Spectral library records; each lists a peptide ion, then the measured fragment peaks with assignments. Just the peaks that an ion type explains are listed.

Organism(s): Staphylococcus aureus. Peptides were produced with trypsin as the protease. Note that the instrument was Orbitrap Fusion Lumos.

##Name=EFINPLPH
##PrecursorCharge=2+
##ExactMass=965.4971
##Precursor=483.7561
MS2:
x=253.129; y=100; annotation=y2
x=249.123; y=40; annotation=a2
x=463.268; y=32; annotation=y4
x=235.119; y=25; annotation=y2-H2O
x=277.118; y=17; annotation=b2
x=120.080; y=15; annotation=F immonium
x=156.076; y=12; annotation=y1
x=577.312; y=12; annotation=y5
x=228.134; y=11; annotation=int IN
x=325.187; y=9; annotation=int INP
x=259.108; y=7; annotation=b2-H2O
x=211.143; y=5; annotation=int PL
x=372.192; y=4; annotation=b3-H2O
x=232.137; y=3; annotation=y4++
x=560.288; y=3; annotation=y5-NH3
x=212.102; y=3; annotation=int NP
x=366.214; y=3; annotation=y3
x=690.397; y=3; annotation=y6
x=183.149; y=2; annotation=int PL-CO
x=138.066; y=1; annotation=y1-H2O
x=110.071; y=1; annotation=H immonium
Reliability: high, 99%

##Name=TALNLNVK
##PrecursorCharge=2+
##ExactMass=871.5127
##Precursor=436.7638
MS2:
x=145.096; y=100; annotation=a2
x=700.435; y=88; annotation=y6
x=587.351; y=62; annotation=y5
x=173.091; y=48; annotation=b2
x=228.133; y=41; annotation=int LN
x=771.471; y=27; annotation=y7
x=360.224; y=25; annotation=y3
x=473.308; y=24; annotation=y4
x=455.263; y=14; annotation=int LNLN
x=570.325; y=13; annotation=y5-NH3
x=342.177; y=13; annotation=int NLN
x=246.180; y=12; annotation=y2
x=343.196; y=11; annotation=y3-NH3
x=441.244; y=10; annotation=int NLNV
x=147.112; y=8; annotation=y1
x=341.218; y=7; annotation=int LNL
x=200.139; y=7; annotation=int LN-CO
x=327.201; y=6; annotation=int LNV
x=299.171; y=5; annotation=int ALN
x=130.086; y=5; annotation=y1-NH3
x=129.102; y=5; annotation=y1-H2O
Reliability: high, 99%